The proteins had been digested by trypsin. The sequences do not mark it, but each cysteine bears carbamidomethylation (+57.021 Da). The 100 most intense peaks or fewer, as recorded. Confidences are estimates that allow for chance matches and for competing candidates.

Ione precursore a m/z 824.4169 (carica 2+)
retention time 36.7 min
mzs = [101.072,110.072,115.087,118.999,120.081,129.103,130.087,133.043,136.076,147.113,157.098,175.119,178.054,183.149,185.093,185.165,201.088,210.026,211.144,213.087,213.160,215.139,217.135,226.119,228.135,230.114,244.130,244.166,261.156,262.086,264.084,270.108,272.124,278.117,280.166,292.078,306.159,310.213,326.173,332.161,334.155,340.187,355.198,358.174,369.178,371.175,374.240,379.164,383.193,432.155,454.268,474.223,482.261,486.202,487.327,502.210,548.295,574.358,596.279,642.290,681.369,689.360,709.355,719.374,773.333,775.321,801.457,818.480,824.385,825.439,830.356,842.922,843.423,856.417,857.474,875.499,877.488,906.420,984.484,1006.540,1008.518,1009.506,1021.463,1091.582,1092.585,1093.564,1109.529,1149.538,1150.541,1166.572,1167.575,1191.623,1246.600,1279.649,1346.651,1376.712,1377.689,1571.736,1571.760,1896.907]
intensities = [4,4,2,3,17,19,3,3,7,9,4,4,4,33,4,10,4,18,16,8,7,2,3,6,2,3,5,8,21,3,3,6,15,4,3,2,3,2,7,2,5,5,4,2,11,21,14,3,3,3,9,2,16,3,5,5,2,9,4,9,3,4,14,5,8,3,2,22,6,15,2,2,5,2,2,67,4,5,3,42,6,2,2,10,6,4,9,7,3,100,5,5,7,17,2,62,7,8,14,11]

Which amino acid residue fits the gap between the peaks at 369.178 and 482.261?
Taking the difference yields 113.083, in agreement with leucine or isoleucine (L/I), residue mass 113.084.

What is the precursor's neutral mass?
With 1.00728 as the proton mass, (m/z − 1.00728) × 2 = 1646.819 Da.

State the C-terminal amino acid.
Lysine (K)

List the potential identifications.
#1 VGDPICMGPFSLLNK (99%)

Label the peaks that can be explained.
147.113 y1+, 261.156 y2+, 374.240 y3+, 487.327 y4+, 574.358 y5+, 818.480 y7+, 875.499 y8+, 1006.540 y9+, 1166.572 y10+, 1279.649 y11+, 1376.712 y12+, 157.098 b2+, 272.124 b3+, 369.178 b4+, 482.261 b5+, 642.290 b6+, 773.333 b7+, 830.356 b8+, 130.087 y1-NH3+, 801.457 y7-NH3+, 1149.538 y10-NH3+, 129.103 a2+, 244.130 a3+, 454.268 a5+, 183.149 internal-PI-CO, 185.093 internal-DP-CO, 211.144 internal-PI, 213.087 internal-DP, 228.135 internal-LN, 264.084 internal-CM-CO, 270.108 internal-GDP, 292.078 internal-CM, 326.173 internal-DPI, 332.161 internal-PFS, 371.175 internal-PIC, 383.193 internal-GDPI, 486.202 internal-DPIC, 120.081 immonium F, 133.043 immonium C(cam), 1150.541 y10-NH3+ M+1, 1167.575 y10+ M+1

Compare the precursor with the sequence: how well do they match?
The calculated m/z is 824.4153, so the error is +1.9 ppm.

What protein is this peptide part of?
H/ACA ribonucleoprotein complex subunit (ACA1_362640, L8GGA8), residues 125 to 139.

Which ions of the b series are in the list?
b2, b3, b4, b5, b6, b7 and b8.